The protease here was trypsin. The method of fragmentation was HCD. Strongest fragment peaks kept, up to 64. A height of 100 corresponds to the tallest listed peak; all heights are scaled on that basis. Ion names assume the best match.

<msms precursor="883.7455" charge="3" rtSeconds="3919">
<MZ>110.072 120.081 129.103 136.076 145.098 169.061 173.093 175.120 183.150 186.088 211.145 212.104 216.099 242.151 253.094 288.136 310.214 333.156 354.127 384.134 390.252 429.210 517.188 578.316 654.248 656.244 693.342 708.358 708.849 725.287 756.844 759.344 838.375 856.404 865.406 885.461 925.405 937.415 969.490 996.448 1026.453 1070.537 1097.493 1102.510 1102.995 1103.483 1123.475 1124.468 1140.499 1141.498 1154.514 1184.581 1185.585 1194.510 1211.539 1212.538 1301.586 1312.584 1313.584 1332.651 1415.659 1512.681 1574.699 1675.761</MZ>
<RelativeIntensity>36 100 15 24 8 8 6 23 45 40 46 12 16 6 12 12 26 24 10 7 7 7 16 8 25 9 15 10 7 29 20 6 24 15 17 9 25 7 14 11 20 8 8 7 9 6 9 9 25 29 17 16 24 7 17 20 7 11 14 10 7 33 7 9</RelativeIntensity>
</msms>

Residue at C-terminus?
The residue is arginine (R).

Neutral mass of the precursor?
Result 2648.215 Da; calc: (m/z − 1.00728) × 3.

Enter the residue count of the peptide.
Peptide length = 24 residues.

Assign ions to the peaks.
ion	m/z
y1	175.120
y3	390.252
y8	865.406
y9	996.448
y10	1097.493
y11	1154.514
y12	1301.586
y14	1512.681
y14^2	756.844
y15^2	838.375
y20^2	1102.510
b2	186.088
b3	333.156
y17-17^2	937.415
b2-17	169.061
F immonium	120.081
Y immonium	136.076

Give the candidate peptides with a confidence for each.
ANFLEALQSYPNFGTMGSTDDSKR (almost certain, 99%)

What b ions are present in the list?
b2 and b3.

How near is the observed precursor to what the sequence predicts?
Taking 883.7465 as the calculated m/z, the error equals -1.1 ppm.

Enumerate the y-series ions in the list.
y1, y3, y8, y9, y10, y11, y12, y14, y15 and y20.